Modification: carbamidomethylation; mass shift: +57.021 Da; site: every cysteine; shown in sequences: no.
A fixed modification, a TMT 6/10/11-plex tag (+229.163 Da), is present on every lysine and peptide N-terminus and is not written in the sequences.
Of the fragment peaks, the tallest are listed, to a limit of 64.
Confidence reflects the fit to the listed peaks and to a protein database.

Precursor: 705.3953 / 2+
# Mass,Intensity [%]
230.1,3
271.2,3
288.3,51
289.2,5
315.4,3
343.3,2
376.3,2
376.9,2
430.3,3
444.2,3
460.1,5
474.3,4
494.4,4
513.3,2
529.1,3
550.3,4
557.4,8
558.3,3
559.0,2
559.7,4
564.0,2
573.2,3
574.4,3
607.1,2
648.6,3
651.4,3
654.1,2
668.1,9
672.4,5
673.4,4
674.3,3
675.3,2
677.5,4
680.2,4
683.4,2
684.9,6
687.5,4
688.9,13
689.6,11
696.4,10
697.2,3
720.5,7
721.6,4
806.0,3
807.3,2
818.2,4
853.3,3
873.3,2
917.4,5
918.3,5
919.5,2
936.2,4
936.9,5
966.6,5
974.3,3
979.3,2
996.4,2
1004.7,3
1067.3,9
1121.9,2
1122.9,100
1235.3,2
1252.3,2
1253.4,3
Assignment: LTIYSEADLR
Reliability: 99%
Competing matches: n/a
Chemical formula: C60[13C]4H105N14[15N]O20
Precursor mass error: -0.3 ppm
Bond coverage: 6 of 9
Taxon: Homo sapiens
Observed mass: 1408.776 Da
Order not shown by the fragments: S5-E6, A7-D8, L9-R10
Peak labels: 271.2 = y2-NH3, 288.3 = y2, 315.4 = a1, 343.3 = b1, 474.3 = y4, 557.4 = b3, 558.3 = b3 isotope, 672.4 = y6-H2O, 696.4 = prec-H2O++, 720.5 = b4, 721.6 = b4 isotope, 966.6 = y8

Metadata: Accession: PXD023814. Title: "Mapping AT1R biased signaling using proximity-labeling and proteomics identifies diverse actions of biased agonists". Sampled organism(s): Homo sapiens. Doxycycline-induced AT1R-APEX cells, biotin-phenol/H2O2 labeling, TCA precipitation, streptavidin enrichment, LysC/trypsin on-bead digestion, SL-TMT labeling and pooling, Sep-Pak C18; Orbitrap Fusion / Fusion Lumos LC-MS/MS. The sample: material: cells (streptavidin-enriched proximity-labeled proteins); genotype: doxycycline-inducible AT1R-APEX overexpression; extract: biotin-streptavidin enrichment; method: TMT multiplexed labeling, Orbitrap. Cleavage enzyme: trypsin. Fragmentation was carried out by CID. Fragment masses are of low resolution, good to about 0.5 m/z.